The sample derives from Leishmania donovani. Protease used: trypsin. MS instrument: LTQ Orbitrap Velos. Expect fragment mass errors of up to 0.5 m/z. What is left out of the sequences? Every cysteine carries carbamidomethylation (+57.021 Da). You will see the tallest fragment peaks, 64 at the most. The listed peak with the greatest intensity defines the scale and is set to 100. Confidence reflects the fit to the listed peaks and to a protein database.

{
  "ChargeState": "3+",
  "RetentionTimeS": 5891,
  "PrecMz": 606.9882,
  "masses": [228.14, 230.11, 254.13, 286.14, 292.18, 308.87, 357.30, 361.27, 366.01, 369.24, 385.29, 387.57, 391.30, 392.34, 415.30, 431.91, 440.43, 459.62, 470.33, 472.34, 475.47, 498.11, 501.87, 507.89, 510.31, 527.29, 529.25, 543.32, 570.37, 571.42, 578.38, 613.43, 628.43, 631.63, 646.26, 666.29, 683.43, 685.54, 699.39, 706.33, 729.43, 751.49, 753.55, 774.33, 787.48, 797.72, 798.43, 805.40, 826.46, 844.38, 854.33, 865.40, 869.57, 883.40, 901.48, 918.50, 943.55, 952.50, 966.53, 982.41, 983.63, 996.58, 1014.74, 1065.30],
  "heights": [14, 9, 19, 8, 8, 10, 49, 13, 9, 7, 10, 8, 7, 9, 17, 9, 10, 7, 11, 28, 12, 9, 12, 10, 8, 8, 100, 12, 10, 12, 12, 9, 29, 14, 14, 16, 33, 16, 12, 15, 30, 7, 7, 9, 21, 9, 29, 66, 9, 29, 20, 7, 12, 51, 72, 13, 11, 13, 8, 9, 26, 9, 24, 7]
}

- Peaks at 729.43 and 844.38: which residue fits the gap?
  A difference of 114.95 is observed; it matches aspartate (D), residue mass 115.03.

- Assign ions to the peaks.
  254.13 b5++; 357.30 y3; 459.62 b10++; 472.34 y4; 507.89 y10++; 529.25 y5; 628.43 y6; 706.33 b8; 729.43 y7; 805.40 b9; 826.46 y8-H2O; 844.38 y8; 901.48 y9; 918.50 b10; 996.58 y10-H2O

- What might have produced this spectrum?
  GSPQHGAAVIGDTVGDPLK, very high, 99%

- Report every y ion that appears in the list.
  y3, y4, y5, y6, y7, y8, y9 and y10.